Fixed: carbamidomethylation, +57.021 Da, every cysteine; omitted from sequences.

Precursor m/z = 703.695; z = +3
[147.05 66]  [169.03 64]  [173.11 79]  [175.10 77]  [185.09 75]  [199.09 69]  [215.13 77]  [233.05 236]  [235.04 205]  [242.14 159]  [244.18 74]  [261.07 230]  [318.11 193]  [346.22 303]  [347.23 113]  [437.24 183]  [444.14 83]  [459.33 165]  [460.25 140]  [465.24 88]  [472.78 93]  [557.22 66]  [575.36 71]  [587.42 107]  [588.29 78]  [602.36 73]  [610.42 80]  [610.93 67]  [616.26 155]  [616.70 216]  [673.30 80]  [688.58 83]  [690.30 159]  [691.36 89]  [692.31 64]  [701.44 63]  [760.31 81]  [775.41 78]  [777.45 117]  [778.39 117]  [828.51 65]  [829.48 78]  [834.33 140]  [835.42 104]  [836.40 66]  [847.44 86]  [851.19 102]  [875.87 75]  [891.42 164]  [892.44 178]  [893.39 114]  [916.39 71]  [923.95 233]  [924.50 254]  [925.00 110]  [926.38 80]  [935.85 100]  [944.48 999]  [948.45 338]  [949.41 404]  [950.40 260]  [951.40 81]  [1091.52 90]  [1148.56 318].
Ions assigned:
y1 +K: 147.05
y6: 688.58
y16 2+: 847.44
y18 2+ +PG: 923.95
y18 3+: 616.70
y2-H2O: 242.14
y5-H2O: 557.22
b18-H2O 2+: 916.39
a2: 235.04
ID: VYPGTEKSTEGGQSLDSLIK (prob. 0.90)
Mods: none; Formula: C91H149N23O34; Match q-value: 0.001; Order not fixed by the main ion series: V1-Y2, P3-G4, T5-S14, L15-I19

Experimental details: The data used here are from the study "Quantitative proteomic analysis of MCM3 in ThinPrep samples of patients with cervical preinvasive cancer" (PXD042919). Origin (species): Homo sapiens. Recorded for this sample: material: cervical cytology cells (ThinPrep liquid-based sample); method: Orbitrap Fusion, DDA. The protein sample was treated with trypsin for digestion. MS2 resolution: low (0.5 m/z tolerance).